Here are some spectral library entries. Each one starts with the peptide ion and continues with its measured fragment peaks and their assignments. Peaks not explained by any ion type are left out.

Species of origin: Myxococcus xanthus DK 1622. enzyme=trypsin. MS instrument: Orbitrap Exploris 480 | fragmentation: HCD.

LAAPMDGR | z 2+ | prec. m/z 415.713
256.165	102	b3
288.134	913	y5 2+
323.653	148	y6 2+
344.126	36	internal PMD
347.167	140	y3
478.208	233	y4
558.234	44	y5-NH3
575.261	999	y5
646.298	606	y6
717.339	441	y7
Confidence: very high, 99%

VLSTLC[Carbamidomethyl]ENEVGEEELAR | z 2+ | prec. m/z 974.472
274.121	76	internal LC[Carbamidomethyl]
282.182	65	b3-H2O
290.081	76	internal C[Carbamidomethyl]E
300.192	88	b3
359.241	86	y3
383.229	282	b4-H2O
401.238	148	b4
415.258	47	internal LSTL
486.330	105	a5
488.285	145	y4
496.317	126	b5-H2O
514.324	61	b5
617.323	188	y5
708.799	52	y12-H2O 2+
709.311	67	y12-NH3 2+
717.810	64	y12 2+
765.351	56	y13-H2O 2+
774.356	68	y13 2+
785.380	86	b7-H2O
803.389	957	b7
859.887	61	y15-NH3 2+
868.406	75	y15 2+
902.458	466	y8
965.470	69	parent-H2O 2+
965.964	168	parent-NH3 2+
1031.503	240	y9
1046.491	112	b9
1128.537	58	b10-NH3
1145.544	417	b10
1256.584	81	y11-H2O
1274.586	468	y11
1416.607	105	y12-H2O
1417.608	132	y12-NH3
1434.615	999	y12
1547.681	195	y13
1648.764	115	y14
1735.796	184	y15
Confidence: very high, 99%

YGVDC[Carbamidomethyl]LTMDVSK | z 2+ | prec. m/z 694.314
272.126	81	internal GVD
276.064	134	internal DC[Carbamidomethyl]
320.159	142	b3
333.214	188	y3
375.136	78	internal VDC[Carbamidomethyl]
435.188	227	b4
448.243	218	y4
579.284	235	y5
680.329	655	y6
793.414	375	y7
936.417	90	y8-NH3
953.444	437	y8
1050.471	66	y9-H2O
1068.471	999	y9
1167.542	146	y10
1224.563	346	y11
Confidence: very high, 99%

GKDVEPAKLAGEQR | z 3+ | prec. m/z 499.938
303.177	351	y2
485.273	954	y9 2+
489.240	563	y4
560.284	740	y5
599.338	368	y11 2+
656.848	999	y12 2+
673.353	431	y6
825.435	654	b8
Confidence: very high, 99%

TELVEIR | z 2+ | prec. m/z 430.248
271.178	35	y2-NH3
288.203	216	y2
326.173	87	b3-H2O
342.200	34	internal ELV
344.183	118	b3
400.220	25	y3-NH3
415.256	67	a4
417.246	218	y3
421.240	37	parent-H2O 2+
425.240	129	b4-H2O
443.251	192	b4
516.314	343	y4
629.399	999	y5
758.449	108	y6
Confidence: very high, 99%

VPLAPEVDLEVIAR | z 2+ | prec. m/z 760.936
282.182	378	internal PLA
292.202	39	b3-H2O
298.142	69	internal APE
310.212	160	b3
353.255	191	a4
381.250	330	b4
570.819	180	y10 2+
606.340	92	y11 2+
700.441	80	y6
711.404	169	y13 2+
815.470	65	y7
914.543	67	y8
1043.581	51	y9
1140.626	999	y10
1211.665	220	y11
1324.739	111	y12
Confidence: very high, 99%